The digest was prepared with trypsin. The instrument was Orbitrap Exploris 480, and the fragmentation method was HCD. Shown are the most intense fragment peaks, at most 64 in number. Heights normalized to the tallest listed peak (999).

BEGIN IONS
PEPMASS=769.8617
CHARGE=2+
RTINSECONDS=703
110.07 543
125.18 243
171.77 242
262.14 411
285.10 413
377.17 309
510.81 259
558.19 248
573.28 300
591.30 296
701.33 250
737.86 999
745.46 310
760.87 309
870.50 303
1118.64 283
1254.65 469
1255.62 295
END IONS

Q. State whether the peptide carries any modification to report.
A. Yep: oxidation on M2.

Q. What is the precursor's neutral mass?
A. It is 1537.709 Da, since (m/z − 1.00728) × 2 gives that value.

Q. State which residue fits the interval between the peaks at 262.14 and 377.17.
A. The residue mass of aspartate (D) is 115.03, which matches the gap of 115.03.

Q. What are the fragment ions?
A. 262.14 = y2 +DK, 377.17 = y3 +D, 591.30 = y5 +TI, 1254.65 = y11, 701.33 = y12(2+) +M[Oxidation], 285.10 = b2 +HM[Oxidation], 558.19 = b5 +GTD, 573.28 = y5-H2O, 737.86 = parent-CH4SO(2+), 760.87 = parent-H2O(2+), 110.07 = H immonium

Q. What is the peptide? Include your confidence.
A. HM[Oxidation]GTDYKVTIDDK, probability 99%

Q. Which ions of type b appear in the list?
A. b2 and b5.

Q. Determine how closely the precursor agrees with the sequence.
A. We calculate m/z 769.8614, so the error is +0.4 ppm.

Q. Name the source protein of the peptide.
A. Chaperone protein DnaK (dnaK, A0A4P9CEY8), residues 74 to 86.